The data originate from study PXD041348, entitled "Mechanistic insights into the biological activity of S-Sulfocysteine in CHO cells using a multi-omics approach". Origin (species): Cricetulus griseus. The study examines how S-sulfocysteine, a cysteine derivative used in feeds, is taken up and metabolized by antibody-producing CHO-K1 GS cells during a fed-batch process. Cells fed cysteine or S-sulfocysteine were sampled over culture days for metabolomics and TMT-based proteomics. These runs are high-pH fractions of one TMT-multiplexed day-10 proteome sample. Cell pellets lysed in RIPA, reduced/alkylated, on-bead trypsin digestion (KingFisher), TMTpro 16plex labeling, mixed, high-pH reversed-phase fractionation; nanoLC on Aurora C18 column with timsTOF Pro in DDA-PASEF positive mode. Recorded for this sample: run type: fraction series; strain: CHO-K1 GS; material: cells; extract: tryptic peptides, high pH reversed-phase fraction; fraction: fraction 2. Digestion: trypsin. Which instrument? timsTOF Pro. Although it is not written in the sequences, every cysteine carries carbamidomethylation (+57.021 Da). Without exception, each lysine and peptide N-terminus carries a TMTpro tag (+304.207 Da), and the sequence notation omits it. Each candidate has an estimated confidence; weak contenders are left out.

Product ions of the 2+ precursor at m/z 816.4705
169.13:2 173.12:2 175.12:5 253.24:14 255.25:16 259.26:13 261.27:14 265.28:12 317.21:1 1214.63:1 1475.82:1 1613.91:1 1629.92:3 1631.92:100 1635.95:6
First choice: LSLESVQAEPVR
Confidence: tentative, 60%
Explained peaks:
* 175.12 = y1
* 1214.63 = y11
* 1631.92 = parent